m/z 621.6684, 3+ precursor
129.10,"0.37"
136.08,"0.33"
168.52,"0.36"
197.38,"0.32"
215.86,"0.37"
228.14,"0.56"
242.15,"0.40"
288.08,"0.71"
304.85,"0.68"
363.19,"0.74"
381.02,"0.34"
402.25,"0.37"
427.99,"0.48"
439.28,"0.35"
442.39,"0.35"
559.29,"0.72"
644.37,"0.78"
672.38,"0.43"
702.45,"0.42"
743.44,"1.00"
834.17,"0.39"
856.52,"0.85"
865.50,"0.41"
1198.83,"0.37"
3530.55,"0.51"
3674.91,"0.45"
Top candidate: KMEAVLDNPYILITDK (high)
Modified residues: none; Chemical formula: C84H139N19O26S; Precursor mass error: -1.4 ppm; Share of listed intensity explained: 26%; Bonds covered: 5 of 15; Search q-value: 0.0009; Precursor neutral mass: 1861.983 Da; Cleavage: one end was not made by the enzyme
Fragment matches:
ion	m/z
y3	363.19
y6	702.45
y7	865.50
b5	559.29
b6	672.38
y1-18	129.10
immonium Y	136.08

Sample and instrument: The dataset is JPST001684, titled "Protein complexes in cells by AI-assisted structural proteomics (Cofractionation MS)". The sample derives from Bacillus subtilis subsp. subtilis str. 168. Digestion enzyme: trypsin. Spectra were acquired on Q Exactive.